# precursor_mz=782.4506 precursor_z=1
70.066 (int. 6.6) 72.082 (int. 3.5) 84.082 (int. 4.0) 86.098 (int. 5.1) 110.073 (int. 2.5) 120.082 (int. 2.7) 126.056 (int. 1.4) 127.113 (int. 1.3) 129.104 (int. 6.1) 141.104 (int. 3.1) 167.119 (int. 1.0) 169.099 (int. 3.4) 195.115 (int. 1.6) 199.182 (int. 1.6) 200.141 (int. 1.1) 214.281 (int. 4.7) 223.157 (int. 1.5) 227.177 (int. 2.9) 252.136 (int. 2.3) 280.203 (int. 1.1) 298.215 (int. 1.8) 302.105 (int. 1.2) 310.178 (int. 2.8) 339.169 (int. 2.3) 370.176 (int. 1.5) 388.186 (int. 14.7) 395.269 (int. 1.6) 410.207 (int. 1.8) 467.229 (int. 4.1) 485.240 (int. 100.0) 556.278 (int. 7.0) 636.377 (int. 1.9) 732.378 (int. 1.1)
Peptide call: LLAPPGSGA 75% / LLAPPAGGS 25%
Observed mass: 781.443 Da
Annotation, assuming the first: 70.066 imm. P | 86.098 imm. L/I | 141.104 internal-AP-CO | 167.119 internal-PP-CO | 169.099 internal-AP | 195.115 internal-PP | 199.182 a2 | 227.177 b2 | 252.136 internal-PPG | 298.215 b3 | 339.169 internal-PPGS | 370.176 y5-H2O | 388.186 y5 | 395.269 b4 | 467.229 y6-H2O | 485.240 y6 | 556.278 y7 | 636.377 b7

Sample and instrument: The sample derives from Homo sapiens. Sample conditions: strain: HAP1; material: cultured cells; extract: HLA class I immunopeptides (W6/32 immunoprecipitation). Digestion enzyme: none used. The fragmentation method was HCD, and the measurements were made on Q Exactive HF.